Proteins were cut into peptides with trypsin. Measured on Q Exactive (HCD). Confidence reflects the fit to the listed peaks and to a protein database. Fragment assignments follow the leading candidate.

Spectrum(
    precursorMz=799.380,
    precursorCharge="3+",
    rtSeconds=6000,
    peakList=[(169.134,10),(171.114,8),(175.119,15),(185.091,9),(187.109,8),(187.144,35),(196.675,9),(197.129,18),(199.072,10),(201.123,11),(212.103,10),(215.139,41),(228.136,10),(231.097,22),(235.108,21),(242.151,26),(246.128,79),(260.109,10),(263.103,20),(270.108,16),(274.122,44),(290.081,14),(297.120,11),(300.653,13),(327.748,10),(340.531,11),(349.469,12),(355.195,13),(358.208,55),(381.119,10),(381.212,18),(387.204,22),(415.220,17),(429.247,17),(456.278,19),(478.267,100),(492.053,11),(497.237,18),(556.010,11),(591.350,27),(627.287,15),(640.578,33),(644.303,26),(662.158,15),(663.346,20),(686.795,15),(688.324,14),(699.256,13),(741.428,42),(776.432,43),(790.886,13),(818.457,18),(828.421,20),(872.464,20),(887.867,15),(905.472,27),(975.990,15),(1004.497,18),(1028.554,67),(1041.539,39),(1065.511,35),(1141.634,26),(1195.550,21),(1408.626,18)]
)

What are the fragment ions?
381.212	y3
478.267	y4
591.350	y5
776.432	y7
905.472	y8
1065.511	y9
270.108	b3
497.237	b5
644.303	b6
828.421	b8

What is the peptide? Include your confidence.
1. PGDINFLAC(cam)TLEC(cam)EGQLPSFK [99%]

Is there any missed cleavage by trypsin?
There are none.

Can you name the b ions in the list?
b3, b5, b6 and b8.